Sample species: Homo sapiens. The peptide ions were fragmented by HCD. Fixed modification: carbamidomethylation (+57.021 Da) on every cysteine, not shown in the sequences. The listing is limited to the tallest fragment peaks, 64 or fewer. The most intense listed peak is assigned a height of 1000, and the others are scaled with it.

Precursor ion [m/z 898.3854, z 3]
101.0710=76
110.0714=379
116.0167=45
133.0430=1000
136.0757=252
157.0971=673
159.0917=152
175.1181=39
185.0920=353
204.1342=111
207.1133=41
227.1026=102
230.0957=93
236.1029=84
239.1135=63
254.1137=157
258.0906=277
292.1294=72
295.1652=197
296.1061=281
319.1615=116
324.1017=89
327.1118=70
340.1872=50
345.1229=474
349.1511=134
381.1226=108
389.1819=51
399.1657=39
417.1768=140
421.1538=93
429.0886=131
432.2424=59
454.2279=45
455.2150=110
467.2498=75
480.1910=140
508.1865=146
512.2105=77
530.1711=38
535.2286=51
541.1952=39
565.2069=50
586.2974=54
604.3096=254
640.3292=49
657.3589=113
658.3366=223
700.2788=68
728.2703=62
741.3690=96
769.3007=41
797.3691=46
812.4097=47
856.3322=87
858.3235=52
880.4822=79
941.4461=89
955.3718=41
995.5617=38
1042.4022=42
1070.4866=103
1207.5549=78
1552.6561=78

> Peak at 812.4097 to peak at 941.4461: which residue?
Spacing 129.0364 -> glutamate (E), residue mass 129.0426.

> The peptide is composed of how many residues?
22 residues.

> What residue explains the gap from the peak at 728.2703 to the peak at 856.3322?
The separation is 128.0619, consistent with glutamine (Q) at residue mass 128.0586.

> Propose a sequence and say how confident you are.
SPCYGYQWVSEEHEEAHHTAYL [confident]

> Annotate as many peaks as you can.
295.1652  y2+
467.2498  y4+
604.3096  y5+
741.3690  y6+
812.4097  y7+
941.4461  y8+
1070.4866  y9+
1207.5549  y10+
1552.6561  y13+
185.0920  b2+
345.1229  b3+
508.1865  b4+
565.2069  b5+
728.2703  b6+
856.3322  b7+
1042.4022  b8+
586.2974  y5-H2O+
327.1118  b3-H2O+
157.0971  a2+
480.1910  a4+
700.2788  a6+
230.0957  int. PC-CO
239.1135  int. HT
258.0906  int. PC
292.1294  int. YQ
296.1061  int. CY-CO
324.1017  int. CY
349.1511  int. GYQ
381.1226  int. CYG
421.1538  int. PCY
512.2105  int. YGYQ
535.2286  int. GYQW
769.3007  int. PCYGYQ
101.0710  Imm-Q
110.0714  Imm-H
133.0430  Imm-C(cam)
136.0757  Imm-Y
159.0917  Imm-W

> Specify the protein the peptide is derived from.
Alpha-2-macroglobulin (A2M, P01023), residues 429 to 450.

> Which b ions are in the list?
b2, b3, b4, b5, b6, b7 and b8.

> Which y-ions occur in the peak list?
y2, y4, y5, y6, y7, y8, y9, y10 and y13.

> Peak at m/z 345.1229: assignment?
mz=345.1229; ion=b3+; description=the first 3 residues (SPC), charge 1+